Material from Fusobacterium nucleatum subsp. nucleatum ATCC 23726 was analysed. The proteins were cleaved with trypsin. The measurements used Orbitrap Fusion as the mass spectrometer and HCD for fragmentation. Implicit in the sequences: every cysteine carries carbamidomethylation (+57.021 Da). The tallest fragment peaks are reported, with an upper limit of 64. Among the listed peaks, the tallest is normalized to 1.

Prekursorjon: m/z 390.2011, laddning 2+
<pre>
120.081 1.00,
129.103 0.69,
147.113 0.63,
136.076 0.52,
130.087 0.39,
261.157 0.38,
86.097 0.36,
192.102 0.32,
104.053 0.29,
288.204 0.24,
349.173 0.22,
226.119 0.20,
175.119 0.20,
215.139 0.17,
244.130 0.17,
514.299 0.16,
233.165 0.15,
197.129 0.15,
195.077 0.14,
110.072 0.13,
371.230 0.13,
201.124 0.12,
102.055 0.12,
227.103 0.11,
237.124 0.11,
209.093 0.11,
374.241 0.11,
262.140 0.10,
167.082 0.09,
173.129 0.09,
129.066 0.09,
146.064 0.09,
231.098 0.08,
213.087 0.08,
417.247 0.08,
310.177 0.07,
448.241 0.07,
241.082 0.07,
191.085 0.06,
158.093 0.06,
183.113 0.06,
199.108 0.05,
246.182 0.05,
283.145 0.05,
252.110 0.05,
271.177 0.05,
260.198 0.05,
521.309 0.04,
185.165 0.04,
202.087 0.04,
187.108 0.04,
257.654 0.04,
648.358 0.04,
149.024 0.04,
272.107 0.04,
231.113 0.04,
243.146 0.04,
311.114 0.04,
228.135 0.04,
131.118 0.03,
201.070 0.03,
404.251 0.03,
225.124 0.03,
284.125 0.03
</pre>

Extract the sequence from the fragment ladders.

Precursor m/z = 390.2011, charge = 2+, neutral mass = 778.388 Da.

y ladder as read from the C-terminus, with water plus a proton (19.018) as the base:
y1 147.113: +128.095 = K
y2 262.140: +115.027 = D
y3 349.173: +87.033 = S
y4 448.241: +99.068 = V
y6 648.358: +200.117 = a gap (could be L/I + S, or T + V, in either order)
Step from the final y ion to the whole peptide (MH+): 131.04 = M

Reading, N- to C-terminus: M<gap 200.117>VSDK (unresolved stretches are given as masses).

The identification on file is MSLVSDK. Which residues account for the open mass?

200.117: SL, 200.116 by calculation
Calculated mass 778.389 Da; observed 778.388 Da.

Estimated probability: 99%
Assignments: [(147.113, "y1"), (262.140, "y2"), (349.173, "y3"), (448.241, "y4"), (648.358, "y6"), (129.103, "y1-H2O"), (130.087, "y1-NH3"), (244.130, "y2-H2O"), (201.070, "b2-H2O"), (191.085, "a2"), (86.097, "imm. L/I"), (104.053, "imm. M")]